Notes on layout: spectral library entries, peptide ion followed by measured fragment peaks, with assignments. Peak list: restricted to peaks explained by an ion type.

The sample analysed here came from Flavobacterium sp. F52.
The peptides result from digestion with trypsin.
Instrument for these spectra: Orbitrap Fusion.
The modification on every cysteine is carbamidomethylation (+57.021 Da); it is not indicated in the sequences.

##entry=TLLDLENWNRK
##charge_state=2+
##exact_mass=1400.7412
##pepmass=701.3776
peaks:
- 328.221;8 "b3"
- 358.161;7 "int(DLE)"
- 359.192;18 "y5(2+)"
- 417.252;13 "y3"
- 443.248;31 "b4"
- 480.256;32 "y7(2+)"
- 537.770;14 "y8(2+)"
- 594.309;100 "y9(2+)"
- 603.336;26 "y4"
- 628.324;11 "b10(2+)"
- 642.336;10 "y10-NH3(2+)"
- 650.852;31 "y10(2+)"
- 692.369;34 "p-H2O(2+)"
- 692.864;50 "p-NH3(2+)"
- 717.377;53 "y5"
- 829.392;9 "y6-NH3"
- 846.414;59 "y6"
- 959.505;28 "y7"
- 1074.527;53 "y8"
- 1187.610;50 "y9"
$$$$
Chance of being right: 0.99

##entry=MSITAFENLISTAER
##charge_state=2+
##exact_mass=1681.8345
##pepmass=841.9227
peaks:
- 373.208;11 "int(SITA)"
- 375.195;13 "y3"
- 433.211;25 "b4"
- 458.234;10 "y4-H2O"
- 476.248;19 "y4"
- 486.237;23 "b5-H2O"
- 504.247;30 "b5"
- 563.277;100 "y5"
- 590.294;8 "y10(2+)"
- 633.300;14 "b6-H2O"
- 651.313;13 "b6"
- 676.358;100 "y6"
- 732.890;11 "y13(2+)"
- 733.386;16 "y13(2+) iso1"
- 780.358;10 "b7"
- 789.445;29 "y7"
- 832.917;9 "p-H2O(2+)"
- 833.418;23 "p-NH3(2+)"
- 903.479;38 "y8"
- 989.487;16 "b9-H2O"
- 990.466;15 "b9-NH3"
- 1007.486;18 "b9"
- 1032.533;42 "y9"
- 1179.600;37 "y10"
- 1180.602;40 "y10 iso1"
- 1250.640;26 "y11"
- 1251.643;27 "y11 iso1"
- 1351.674;16 "y12"
$$$$
Chance of being right: 0.99

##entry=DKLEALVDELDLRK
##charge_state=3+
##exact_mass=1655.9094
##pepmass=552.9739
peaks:
- 244.132;11 "b2"
- 314.172;11 "int(LEA)"
- 322.705;9 "y5(2+)"
- 340.192;8 "b3-NH3"
- 357.210;9 "b3"
- 385.224;8 "b7(2+)"
- 416.298;54 "y3"
- 444.743;12 "y7(2+)"
- 486.257;7 "b4"
- 494.279;14 "y8(2+)"
- 514.301;10 "y4-NH3"
- 531.325;69 "y4"
- 546.972;8 "p-H2O(3+)"
- 547.307;16 "p-NH3(3+)"
- 550.816;10 "y9(2+)"
- 557.290;47 "b5"
- 586.334;35 "y10(2+)"
- 642.378;16 "a6"
- 644.406;49 "y5"
- 650.859;18 "y11(2+)"
- 653.345;11 "b6-NH3"
- 670.374;100 "b6"
- 707.397;52 "y12(2+)"
- 707.898;57 "y12(2+) iso1"
- 756.429;11 "y6-NH3"
- 769.442;11 "b7"
- 773.447;66 "y6"
- 870.465;10 "y7-H2O"
- 884.465;17 "b8"
- 888.474;97 "y7"
- 987.552;32 "y8"
- 1013.510;11 "b9"
$$$$
Chance of being right: 0.99

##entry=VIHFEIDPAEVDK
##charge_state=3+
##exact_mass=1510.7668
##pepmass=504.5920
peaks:
- 262.144;5 "y2"
- 298.137;9 "int(PAE)"
- 300.155;4 "int(AEV)"
- 329.674;38 "y6(2+)"
- 350.218;13 "b3"
- 387.182;5 "y7(2+)"
- 397.209;7 "int(IDPA)"
- 427.725;7 "b7(2+)"
- 472.235;4 "y4-H2O"
- 490.252;16 "y4"
- 497.284;15 "b4"
- 512.233;20 "int(PAEVD)"
- 561.285;34 "y5"
- 598.332;7 "a5"
- 626.328;59 "b5"
- 640.340;4 "y6-H2O"
- 658.336;100 "y6"
- 739.403;12 "b6"
- 755.370;6 "y7-H2O"
- 773.366;7 "y7"
- 854.437;28 "b7"
- 951.498;4 "b8"
$$$$
Chance of being right: 0.90